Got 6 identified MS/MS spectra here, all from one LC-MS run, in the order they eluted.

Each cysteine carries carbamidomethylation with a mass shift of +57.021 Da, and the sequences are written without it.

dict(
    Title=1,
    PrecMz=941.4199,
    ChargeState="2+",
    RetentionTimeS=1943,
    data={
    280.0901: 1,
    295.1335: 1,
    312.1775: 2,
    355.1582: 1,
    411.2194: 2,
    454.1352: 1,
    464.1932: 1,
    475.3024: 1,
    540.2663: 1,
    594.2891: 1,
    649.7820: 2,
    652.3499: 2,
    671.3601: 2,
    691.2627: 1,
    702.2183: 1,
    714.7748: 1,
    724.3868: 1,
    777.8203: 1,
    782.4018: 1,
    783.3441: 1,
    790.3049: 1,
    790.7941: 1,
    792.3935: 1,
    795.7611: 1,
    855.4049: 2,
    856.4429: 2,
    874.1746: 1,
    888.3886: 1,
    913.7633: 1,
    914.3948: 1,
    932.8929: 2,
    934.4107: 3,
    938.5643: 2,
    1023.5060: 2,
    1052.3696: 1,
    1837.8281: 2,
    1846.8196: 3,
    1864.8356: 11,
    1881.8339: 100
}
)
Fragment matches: 312.1775 (y2); 671.3601 (y5); 856.4429 (y7); 783.3441 (y14++); 932.8929 (precursor-NH3++); 1881.8339 (precursor)
Putative peptide: TQSSDGSFTDANPVYHR
Reliability: 90%
Other possibilities: none

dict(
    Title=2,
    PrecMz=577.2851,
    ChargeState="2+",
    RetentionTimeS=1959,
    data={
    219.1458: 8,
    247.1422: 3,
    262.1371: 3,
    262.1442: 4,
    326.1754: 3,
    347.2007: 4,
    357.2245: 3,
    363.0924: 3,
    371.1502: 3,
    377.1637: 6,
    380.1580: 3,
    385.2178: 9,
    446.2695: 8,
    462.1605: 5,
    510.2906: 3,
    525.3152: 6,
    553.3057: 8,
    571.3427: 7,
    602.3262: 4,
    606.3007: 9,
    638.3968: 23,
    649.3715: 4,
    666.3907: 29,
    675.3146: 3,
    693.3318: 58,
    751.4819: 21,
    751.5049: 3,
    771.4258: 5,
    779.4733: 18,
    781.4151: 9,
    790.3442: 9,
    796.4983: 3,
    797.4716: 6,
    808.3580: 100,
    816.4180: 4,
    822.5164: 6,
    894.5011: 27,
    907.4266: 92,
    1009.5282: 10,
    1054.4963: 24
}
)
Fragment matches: 347.2007 (y3); 446.2695 (y4); 606.3007 (y5); 693.3318 (y6); 808.3580 (y7); 907.4266 (y8); 1054.4963 (y9); 247.1422 (b2); 675.3146 (y6-H2O); 790.3442 (y7-H2O); 219.1458 (a2); 363.0924 (internal-DSC); 462.1605 (internal-VDSC)
Putative peptide: VFVDSCVATR
Reliability: 99%
Other possibilities: none

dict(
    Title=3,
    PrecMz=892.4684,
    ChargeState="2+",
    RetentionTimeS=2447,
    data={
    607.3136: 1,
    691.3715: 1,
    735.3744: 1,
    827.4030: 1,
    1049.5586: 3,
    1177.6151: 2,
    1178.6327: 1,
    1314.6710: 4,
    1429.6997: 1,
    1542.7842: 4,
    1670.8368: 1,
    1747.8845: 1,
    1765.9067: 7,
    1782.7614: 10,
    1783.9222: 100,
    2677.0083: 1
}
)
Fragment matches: 691.3715 (y6); 1049.5586 (y10); 1177.6151 (y11); 1314.6710 (y12); 1429.6997 (y13); 1542.7842 (y14); 1670.8368 (y15); 607.3136 (b5); 735.3744 (b6); 827.4030 (y15-NH3++); 1783.9222 (precursor)
Putative peptide: LQLDHQTGSLTITNSR
Reliability: 90%
Other possibilities: none

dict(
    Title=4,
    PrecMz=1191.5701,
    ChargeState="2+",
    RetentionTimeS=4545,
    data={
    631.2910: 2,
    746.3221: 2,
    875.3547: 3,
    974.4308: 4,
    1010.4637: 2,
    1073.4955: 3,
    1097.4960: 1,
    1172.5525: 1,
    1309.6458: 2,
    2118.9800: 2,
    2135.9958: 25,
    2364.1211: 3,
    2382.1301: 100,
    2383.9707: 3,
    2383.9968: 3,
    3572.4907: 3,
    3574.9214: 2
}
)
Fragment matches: 631.2910 (y5); 746.3221 (y6); 875.3547 (y7); 974.4308 (y8); 1073.4955 (y9); 1172.5525 (y10); 1010.4637 (b8); 1097.4960 (b9); 1309.6458 (b11); 2382.1301 (precursor)
Putative peptide: LVPFDQM(ox)YSLVVVEDNNNNR
Reliability: 90%
Other possibilities: none

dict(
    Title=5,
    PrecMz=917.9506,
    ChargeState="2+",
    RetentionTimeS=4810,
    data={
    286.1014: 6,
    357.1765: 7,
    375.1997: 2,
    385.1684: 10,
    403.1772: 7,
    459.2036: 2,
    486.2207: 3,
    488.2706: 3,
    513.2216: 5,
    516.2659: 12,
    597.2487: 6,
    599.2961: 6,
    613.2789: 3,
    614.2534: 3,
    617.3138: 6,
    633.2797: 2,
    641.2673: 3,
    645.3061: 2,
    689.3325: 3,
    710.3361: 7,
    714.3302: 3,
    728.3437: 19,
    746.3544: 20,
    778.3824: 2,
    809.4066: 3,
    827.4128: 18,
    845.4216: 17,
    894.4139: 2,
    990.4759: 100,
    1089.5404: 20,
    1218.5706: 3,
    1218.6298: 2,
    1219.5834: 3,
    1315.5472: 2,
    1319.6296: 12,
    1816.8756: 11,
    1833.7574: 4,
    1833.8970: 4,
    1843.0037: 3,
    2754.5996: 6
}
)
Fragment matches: 375.1997 (y3); 689.3325 (y5); 990.4759 (y8); 1089.5404 (y9); 1218.5706 (y10); 1319.6296 (y11); 403.1772 (b4); 516.2659 (b5); 617.3138 (b6); 746.3544 (b7); 845.4216 (b8); 286.1014 (b3-H2O); 385.1684 (b4-H2O); 599.2961 (b6-H2O); 728.3437 (b7-H2O); 827.4128 (b8-H2O); 488.2706 (a5); 1219.5834 (y10 isotope)
Putative peptide: TDSVLTEVPGFQWEAR
Reliability: 90%
Other possibilities: none

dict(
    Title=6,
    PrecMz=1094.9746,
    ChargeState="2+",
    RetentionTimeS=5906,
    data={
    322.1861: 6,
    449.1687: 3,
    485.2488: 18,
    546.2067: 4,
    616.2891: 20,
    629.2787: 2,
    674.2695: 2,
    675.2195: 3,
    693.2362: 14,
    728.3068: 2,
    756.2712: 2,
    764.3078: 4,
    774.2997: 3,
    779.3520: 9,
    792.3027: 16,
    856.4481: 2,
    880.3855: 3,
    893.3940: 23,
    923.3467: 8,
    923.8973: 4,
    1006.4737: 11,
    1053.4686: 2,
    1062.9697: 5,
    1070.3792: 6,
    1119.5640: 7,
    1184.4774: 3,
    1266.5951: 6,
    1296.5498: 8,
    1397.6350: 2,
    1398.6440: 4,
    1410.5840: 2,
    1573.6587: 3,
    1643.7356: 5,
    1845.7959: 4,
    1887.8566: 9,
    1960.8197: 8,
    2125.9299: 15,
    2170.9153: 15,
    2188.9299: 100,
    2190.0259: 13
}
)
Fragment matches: 322.1861 (y2); 485.2488 (y3); 616.2891 (y4); 779.3520 (y5); 893.3940 (y6); 1006.4737 (y7); 1119.5640 (y8); 1266.5951 (y9); 1397.6350 (y10); 1643.7356 (y12); 1845.7959 (y14); 1960.8197 (y15); 546.2067 (b5); 693.2362 (b6); 792.3027 (b7); 923.3467 (b8); 1070.3792 (b9); 1296.5498 (b11); 1410.5840 (b12); 1573.6587 (b13); 675.2195 (b6-H2O); 728.3068 (b7-CH4SO); 774.2997 (b7-H2O); 764.3078 (a7); 1062.9697 (precursor-CH4SO++); 2188.9299 (precursor); 449.1687 (internal-SDM(ox)V)
Putative peptide: DLDSDM(ox)VMM(ox)LINYMYFR
Reliability: 99%
Other possibilities: none

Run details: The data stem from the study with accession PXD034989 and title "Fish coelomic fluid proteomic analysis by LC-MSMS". Proteolytic enzyme: trypsin. Measurements were performed with timsTOF Pro as the instrument.